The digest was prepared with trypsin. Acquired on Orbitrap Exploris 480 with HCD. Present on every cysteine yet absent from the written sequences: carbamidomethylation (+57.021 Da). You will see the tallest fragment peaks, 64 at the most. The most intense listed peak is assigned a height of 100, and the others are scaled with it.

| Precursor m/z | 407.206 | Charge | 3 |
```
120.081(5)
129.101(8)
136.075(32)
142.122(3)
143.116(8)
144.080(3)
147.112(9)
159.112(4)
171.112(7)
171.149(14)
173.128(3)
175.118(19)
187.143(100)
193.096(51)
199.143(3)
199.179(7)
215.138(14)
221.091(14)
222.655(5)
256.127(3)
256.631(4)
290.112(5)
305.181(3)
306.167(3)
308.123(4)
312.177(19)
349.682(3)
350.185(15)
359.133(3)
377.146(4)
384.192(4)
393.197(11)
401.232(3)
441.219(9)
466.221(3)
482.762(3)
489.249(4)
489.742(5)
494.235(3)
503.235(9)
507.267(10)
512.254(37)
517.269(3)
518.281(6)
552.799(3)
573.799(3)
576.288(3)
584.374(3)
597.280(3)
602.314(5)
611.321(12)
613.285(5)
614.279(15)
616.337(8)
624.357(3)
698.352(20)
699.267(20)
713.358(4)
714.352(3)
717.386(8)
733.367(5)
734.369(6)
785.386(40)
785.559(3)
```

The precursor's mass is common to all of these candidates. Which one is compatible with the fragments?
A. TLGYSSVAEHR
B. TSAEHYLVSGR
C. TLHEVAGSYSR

A. Count of matched b and y ions: 13 for A, 1 for B and 5 for C.

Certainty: high, 99%
Matched peaks: {"187.143": "a2", "193.096": "GY-CO internal", "785.386": "y7", "512.254": "y4", "136.075": "imm Y", "698.352": "y6", "175.118": "y1", "312.177": "y2", "215.138": "b2", "221.091": "GY internal", "611.321": "y5", "393.197": "y7(2+)", "503.235": "y9(2+)", "441.219": "y3", "143.116": "LG-CO internal", "171.112": "LG internal", "290.112": "GYS-H2O internal", "308.123": "GYS internal", "384.192": "y7-H2O(2+)", "256.631": "y4(2+)", "349.682": "y6(2+)", "306.167": "y5(2+)", "494.235": "y9-H2O(2+)", "466.221": "y8-NH3(2+)"}